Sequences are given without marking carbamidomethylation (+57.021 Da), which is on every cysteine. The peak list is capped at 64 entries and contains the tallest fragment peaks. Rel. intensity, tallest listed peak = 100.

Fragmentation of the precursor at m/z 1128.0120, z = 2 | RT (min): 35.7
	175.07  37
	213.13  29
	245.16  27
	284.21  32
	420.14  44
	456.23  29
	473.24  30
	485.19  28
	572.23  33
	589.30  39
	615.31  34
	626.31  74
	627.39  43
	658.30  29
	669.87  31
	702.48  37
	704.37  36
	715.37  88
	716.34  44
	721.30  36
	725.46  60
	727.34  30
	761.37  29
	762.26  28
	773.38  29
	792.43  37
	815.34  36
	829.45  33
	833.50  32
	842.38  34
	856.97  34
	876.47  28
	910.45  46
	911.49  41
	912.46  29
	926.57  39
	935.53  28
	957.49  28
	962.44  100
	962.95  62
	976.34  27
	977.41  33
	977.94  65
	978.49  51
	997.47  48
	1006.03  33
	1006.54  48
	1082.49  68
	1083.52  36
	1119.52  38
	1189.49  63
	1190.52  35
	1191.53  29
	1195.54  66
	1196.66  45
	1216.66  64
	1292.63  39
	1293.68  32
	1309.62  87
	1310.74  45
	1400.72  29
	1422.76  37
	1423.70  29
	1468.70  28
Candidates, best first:
#1 IMSPDGTMINIGDYDFSNHK, 99%
Molecular formula: C97H147N25O33S2 | Calculated mass: 2254.0035 Da | Precursor error: +2.7 ppm | Share of listed intensity explained: 30% | Organism: Nitrosopumilus maritimus | Observed mass: 2254.009 Da
Interpreted peaks: 284.21 y2; 485.19 y4; 910.45 y7; 1082.49 y9; 1195.54 y10; 1309.62 y11; 1422.76 y12; 962.44 y17^2+; 1006.03 y18^2+; 245.16 b2; 702.48 b7; 833.50 b8; 815.34 b8-18; 1083.52 y9 isotope; 1196.66 y10 isotope; 1310.74 y11 isotope; 1423.70 y12 isotope

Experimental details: Sample organism: Nitrosopumilus maritimus SCM1. The sample: strain: SCM1; material: whole cells; medium: trace metal clean medium with 1 mM ammonia. The sample was digested using trypsin. The instrument in this experiment was Orbitrap Fusion. Fragment m/z values are accurate only to about 0.5.